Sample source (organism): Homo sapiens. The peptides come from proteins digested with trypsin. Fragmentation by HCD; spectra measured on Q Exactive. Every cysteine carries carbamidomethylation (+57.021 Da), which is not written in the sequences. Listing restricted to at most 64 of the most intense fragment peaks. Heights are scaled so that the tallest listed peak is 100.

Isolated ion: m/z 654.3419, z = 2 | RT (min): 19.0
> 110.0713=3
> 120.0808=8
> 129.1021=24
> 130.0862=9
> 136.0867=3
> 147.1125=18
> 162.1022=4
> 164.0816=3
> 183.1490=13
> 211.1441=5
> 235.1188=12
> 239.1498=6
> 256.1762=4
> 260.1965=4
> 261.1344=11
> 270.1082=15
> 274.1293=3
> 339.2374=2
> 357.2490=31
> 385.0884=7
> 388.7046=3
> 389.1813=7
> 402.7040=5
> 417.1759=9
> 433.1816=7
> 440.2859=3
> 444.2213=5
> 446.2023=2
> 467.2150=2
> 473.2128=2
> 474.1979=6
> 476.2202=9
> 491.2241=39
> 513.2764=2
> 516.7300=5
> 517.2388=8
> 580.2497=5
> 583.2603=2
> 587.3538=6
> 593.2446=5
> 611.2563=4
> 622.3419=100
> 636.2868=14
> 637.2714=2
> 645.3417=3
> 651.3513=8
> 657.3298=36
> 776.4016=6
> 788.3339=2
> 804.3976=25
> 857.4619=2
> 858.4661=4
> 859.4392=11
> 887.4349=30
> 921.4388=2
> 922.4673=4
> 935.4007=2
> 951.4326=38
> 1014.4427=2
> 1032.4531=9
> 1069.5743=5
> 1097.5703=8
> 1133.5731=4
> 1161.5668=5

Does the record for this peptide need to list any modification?
Yes. Modification entry: oxidation on M8.

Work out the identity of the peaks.
y1 +K at 147.1125, y2 +L at 260.1965, y3 +P at 357.2490, y5 +FM(+15.99) at 651.3513, b2 +VR at 256.1762, b6 at 657.3298, b7 +F at 804.3976, b7^2 at 402.7040, b8 +M(+15.99) at 951.4326, b8^2 at 476.2202, b10 +PL at 1161.5668, y1-H2O at 129.1021, y1-NH3 at 130.0862, y3-H2O at 339.2374, y4-CH4SO at 440.2859, y5-CH4SO at 587.3538, b2-NH3 at 239.1498, b8-CH4SO at 887.4349, b8-H2O^2 at 467.2150, b10-CH4SO at 1097.5703, a7 at 776.4016, a10 at 1133.5731, parent-CH4SO^2 at 622.3419, parent-H2O^2 at 645.3417, imm. F at 120.0808

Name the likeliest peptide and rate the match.
VRQSADFM(+15.99)PLK - 0.99

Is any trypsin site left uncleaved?
Count: 1. Location: after R2.

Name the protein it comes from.
Atypical kinase COQ8A, mitochondrial (COQ8A, Q8NI60), residues 300 to 310.